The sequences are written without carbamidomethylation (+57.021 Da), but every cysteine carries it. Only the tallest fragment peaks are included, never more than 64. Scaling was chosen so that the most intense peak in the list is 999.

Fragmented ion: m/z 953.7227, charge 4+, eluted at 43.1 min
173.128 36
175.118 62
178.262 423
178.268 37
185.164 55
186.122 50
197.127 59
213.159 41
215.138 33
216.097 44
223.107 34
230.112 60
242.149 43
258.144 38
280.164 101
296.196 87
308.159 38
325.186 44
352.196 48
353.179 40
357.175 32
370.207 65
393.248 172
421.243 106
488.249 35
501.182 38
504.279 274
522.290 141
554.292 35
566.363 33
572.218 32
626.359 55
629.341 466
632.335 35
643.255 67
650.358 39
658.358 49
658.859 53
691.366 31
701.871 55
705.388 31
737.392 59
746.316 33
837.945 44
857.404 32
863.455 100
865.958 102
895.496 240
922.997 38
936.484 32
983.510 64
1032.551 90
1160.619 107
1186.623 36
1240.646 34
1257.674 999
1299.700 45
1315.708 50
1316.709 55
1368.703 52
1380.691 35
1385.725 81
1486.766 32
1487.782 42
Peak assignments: {"y1 +R": 175.118, "y6": 626.359, "y9 +PAT": 895.496, "y10 +H": 1032.551, "y13 +PSV": 1315.708, "y13(2+)": 658.358, "y14(2+) +S": 701.871, "y15(2+) +A": 737.392, "y18(2+) +GSI": 865.958, "b2 +QI": 242.149, "b3 +Q": 370.207, "b5 +PS": 554.292, "b3-H2O": 352.196, "b3-NH3": 353.179, "y13(2+) iso1": 658.859, "y13 iso1": 1316.709}
Peptide: QIQPSPPWSYDQSYQYLGSIASPSVHPATPISPGR
How sure: probable, 90%
Also possible: -
Modifications: none
Chemical formula: C173H255N45O53
Calculated monoisotopic mass: 3810.8642 Da
Mass error: -0.7 ppm
From protein: Runt-related transcription factor 1 (RUNX1, Q01196)
Position in protein: 245-279
Taxon: Homo sapiens
Neutral mass: 3810.862 Da
Order not shown by the fragments: Q1-I2, P4-S5, P6-L17, G18-I20, P23-V25, P27-T29, P30-G34

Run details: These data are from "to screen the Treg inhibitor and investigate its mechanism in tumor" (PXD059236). Source organism: Homo sapiens. Experimental condition: strain: HEK293T expressing RUNX1-Clu-Myc; genotype: overexpression of RUNX1-Clu-Myc; treatment: MG132 then Lanatoside C; dose: MG132 5 µM; time: MG132 1 h, then Lanatoside C 6 h. Proteins were proteolysed with trypsin. Mass spectrometer: Orbitrap Fusion Lumos. Fragmentation method: HCD.